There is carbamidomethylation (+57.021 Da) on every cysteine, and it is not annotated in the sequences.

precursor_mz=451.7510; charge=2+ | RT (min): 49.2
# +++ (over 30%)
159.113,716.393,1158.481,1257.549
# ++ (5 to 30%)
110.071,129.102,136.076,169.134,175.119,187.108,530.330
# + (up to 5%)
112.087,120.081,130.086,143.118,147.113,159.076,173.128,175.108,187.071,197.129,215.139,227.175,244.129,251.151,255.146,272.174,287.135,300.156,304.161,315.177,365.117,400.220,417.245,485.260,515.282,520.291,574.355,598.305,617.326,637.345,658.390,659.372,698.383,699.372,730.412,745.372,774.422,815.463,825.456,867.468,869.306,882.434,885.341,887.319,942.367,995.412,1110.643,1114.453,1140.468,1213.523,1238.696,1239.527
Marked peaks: [(175.119, "y1"), (304.161, "y2"), (417.245, "y3"), (530.330, "y4"), (659.372, "y5"), (716.393, "y6"), (815.463, "y7"), (187.108, "b2"), (244.129, "b3"), (287.135, "y2-NH3"), (400.220, "y3-NH3"), (698.383, "y6-H2O"), (699.372, "y6-NH3"), (159.113, "a2"), (159.076, "int(GE-CO)"), (187.071, "int(GE)"), (227.175, "int(LI)"), (300.156, "int(GEL)"), (485.260, "int(ELIE)"), (112.087, "imm(R-NH3)")]
Sequence: SVGELIER (prob. 0.99)
Monoisotopic mass: 901.4869 Da | Mass error: +0.6 ppm | Matched intensity: 57% | Bond coverage: 7 of 7 | Residues whose order the peaks leave open: none

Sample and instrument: Protein digestion was performed with trypsin. Recorded on Orbitrap Exploris 480.